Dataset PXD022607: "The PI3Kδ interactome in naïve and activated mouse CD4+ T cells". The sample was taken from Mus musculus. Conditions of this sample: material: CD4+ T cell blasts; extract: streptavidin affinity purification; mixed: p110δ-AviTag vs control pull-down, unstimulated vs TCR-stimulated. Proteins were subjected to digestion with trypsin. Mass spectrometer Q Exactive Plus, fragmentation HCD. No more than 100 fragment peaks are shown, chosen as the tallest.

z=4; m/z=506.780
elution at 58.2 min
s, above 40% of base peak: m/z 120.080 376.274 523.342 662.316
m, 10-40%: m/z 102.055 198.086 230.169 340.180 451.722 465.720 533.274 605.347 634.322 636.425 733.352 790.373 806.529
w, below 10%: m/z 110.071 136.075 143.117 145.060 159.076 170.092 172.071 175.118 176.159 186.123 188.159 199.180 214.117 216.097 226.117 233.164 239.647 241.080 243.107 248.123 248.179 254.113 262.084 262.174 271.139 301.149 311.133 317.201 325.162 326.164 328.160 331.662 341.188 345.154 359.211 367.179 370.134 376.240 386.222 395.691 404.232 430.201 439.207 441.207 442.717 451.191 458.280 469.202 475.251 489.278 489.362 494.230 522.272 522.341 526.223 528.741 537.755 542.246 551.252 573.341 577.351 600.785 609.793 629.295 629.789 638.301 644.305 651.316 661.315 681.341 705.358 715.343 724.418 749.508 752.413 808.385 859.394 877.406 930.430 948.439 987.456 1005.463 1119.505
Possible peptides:
* (tmt)-SSEEAGSAGNVGIIFK(tmt) [confident]
PTMs: a TMT 6/10/11-plex tag on the N-terminus and a TMT 6/10/11-plex tag on K16 | Theoretical neutral mass: 2023.0992 Da | Explained intensity: 68% | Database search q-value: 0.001 | Peptide ends: one end was not made by the enzyme | Residues the ladder does not order: none
Fragment ions: immonium E (102.055); immonium F (120.080); int GS (145.060); int SA (159.076); int GN (172.071); int NV-CO (186.123); int AGS-H2O (198.086); int NV (214.117); int AGS (216.097); whole tag (230.169); int AGN (243.107); y2++ (262.174); int GNV (271.139); b1 (317.201); int GNVG (328.160); a2 (376.240); y1 (376.274); b2-H2O (386.222); b2 (404.232); y2 (523.342); b3 (533.274); a4 (634.322); y3 (636.425); b4-H2O (644.305); b4 (662.316); a5 (705.358); b5-H2O (715.343); b5 (733.352); y4 (749.508); b6 (790.373); y5 (806.529); b7-H2O (859.394); b7 (877.406); b8-H2O (930.430); b8 (948.439); b9-H2O (987.456); b9 (1005.463); b10 (1119.505)